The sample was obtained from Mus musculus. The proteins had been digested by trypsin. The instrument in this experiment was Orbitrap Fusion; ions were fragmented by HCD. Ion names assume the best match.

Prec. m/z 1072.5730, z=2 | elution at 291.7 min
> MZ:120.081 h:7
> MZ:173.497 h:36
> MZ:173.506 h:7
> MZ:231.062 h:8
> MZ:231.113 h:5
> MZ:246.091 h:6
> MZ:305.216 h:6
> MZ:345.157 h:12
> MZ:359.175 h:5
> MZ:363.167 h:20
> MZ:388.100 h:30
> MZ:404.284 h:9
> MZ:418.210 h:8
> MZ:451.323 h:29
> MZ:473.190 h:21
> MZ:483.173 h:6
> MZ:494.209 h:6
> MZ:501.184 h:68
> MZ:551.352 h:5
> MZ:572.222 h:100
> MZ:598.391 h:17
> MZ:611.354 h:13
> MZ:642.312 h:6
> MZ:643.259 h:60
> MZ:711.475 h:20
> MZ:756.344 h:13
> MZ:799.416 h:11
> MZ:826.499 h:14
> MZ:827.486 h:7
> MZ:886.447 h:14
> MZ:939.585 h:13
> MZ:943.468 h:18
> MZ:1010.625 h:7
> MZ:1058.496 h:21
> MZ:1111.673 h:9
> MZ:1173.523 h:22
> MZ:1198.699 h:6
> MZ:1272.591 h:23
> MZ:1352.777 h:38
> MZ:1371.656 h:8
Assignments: 451.323 is y1 +K[+304.2071], 598.391 is y2 +F, 711.475 is y3 +L, 826.499 is y4 +D, 939.585 is y5 +L, 1010.625 is y6 +A, 1111.673 is y7 +T, 1198.699 is y8 +S, 1352.777 is y10 +PG, 363.167 is b3 +FTN, 494.209 is b4 +M, 231.113 is b2-18, 345.157 is b3-18, 359.175 is int(NML), 120.081 is immonium F, 305.216 is whole tag
ID: FTNMLGQPGSTALDLFK[+304.2071], almost certain
Molecular formula: C91[13C]7H155N21[15N]2O28S
Calculated mass: 2143.1308 Da
Error: +0.3 ppm
Share of listed intensity explained: 29%
Backbone bonds with an ion: 11 of 16
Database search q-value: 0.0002
Organism: Mus musculus